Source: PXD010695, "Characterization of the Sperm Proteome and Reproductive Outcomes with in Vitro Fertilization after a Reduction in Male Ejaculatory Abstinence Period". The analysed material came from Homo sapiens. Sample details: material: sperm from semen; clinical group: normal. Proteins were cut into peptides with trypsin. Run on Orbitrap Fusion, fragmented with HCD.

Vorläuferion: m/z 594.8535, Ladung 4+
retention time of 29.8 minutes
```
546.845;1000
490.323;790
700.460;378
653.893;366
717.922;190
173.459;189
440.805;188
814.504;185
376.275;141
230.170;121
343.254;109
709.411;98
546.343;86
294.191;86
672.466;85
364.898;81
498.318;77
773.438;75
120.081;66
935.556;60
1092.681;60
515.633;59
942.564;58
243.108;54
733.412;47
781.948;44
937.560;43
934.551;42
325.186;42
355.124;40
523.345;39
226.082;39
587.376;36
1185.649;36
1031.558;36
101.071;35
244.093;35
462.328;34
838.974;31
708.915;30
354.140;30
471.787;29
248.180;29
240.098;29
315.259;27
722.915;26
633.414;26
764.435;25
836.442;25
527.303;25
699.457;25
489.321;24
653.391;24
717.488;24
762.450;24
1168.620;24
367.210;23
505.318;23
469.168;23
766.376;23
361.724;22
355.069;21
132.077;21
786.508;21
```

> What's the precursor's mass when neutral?
2375.385 Da, obtained as 4 × (m/z − 1.00728).

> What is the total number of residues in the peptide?
The peptide is 14 residues long.

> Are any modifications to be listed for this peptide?
Yes. Modification list: a TMT 6/10/11-plex tag on the N-terminus, a TMT 6/10/11-plex tag on K12 and a TMT 6/10/11-plex tag on K14.

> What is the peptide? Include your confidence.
{"(+229.16)-LFPLNQQDVPDK(+229.16)FK(+229.16)": "99%"}

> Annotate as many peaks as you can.
y5²⁺ (546.845), b2 (490.323), b4 (700.460), y7²⁺ (653.893), y8²⁺ (717.922), y3²⁺ (440.805), b5 (814.504), y1 (376.275), cleaved tag (230.170), b1 (343.254), y8-NH3²⁺ (709.411), a4 (672.466), y5³⁺ (364.898), y4²⁺ (498.318), y9-NH3²⁺ (773.438), imm(F) (120.081), y5 (1092.681), b6 (942.564), int(NQ) (243.108), y9²⁺ (781.948), int(PLN) (325.186), y2 (523.345), b3 (587.376), b8 (1185.649), imm(Q) (101.071), int(QD) (244.093), a2 (462.328), y10²⁺ (838.974), y8-H2O²⁺ (708.915), a1 (315.259), b8-NH3 (1168.620), a5 (786.508)

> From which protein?
Translation initiation factor eIF2B subunit alpha (EIF2B1, Q14232), residues 238 to 251.